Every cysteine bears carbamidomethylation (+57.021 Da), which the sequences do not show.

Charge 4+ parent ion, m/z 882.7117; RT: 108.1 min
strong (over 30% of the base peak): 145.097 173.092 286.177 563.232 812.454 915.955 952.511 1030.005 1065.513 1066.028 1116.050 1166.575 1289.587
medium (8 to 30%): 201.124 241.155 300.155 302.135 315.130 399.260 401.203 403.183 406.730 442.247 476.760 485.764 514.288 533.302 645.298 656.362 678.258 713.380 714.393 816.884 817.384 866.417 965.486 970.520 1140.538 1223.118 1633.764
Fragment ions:
145.10: a2
173.09: b2
201.12: int. SL
286.18: b3
300.16: int. LDA
302.14: int. TAE
315.13: int. DAAG
399.26: b4
401.20: int. TAEV
403.18: int. TTAE
514.29: b5
563.23: y6
645.30: y12++
656.36: b7
678.26: y7
713.38: b8
812.45: b9
816.88: y15++
817.38: y15++ isotope
866.42: y16++
915.96: y17++
952.51: b11-H2O
965.49: y18++
970.52: b11
1030.01: y19++
1116.05: y21++
1166.58: y22++
1223.12: y23++
1289.59: y12
Best candidate: TALLDAAGVASLLTTAEVVVTEIPKEEKDPGMGAM
How sure: 99%
Formula: C153H259N37O53S2
Calculated mass: 3526.8150 Da
Precursor mass error: +0.8 ppm
Explained intensity: 79%
Source protein: 60 kDa heat shock protein, mitochondrial (HSPD1, P10809)
Position in protein: 527-561
Measured neutral mass: 3526.818 Da
Residues whose order the peaks leave open: T1-A2, A10-S11, T15-A16, T21-I23, P24-K28, P30-M35

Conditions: Species sampled: Homo sapiens. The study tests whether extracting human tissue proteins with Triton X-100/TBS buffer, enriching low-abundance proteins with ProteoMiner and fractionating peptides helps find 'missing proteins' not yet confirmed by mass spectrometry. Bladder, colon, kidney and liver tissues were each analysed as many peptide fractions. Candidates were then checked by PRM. Conditions of this sample: material: kidney tissue; method: LC-MS/MS, Q Exactive HF. Fragment ions were generated by HCD.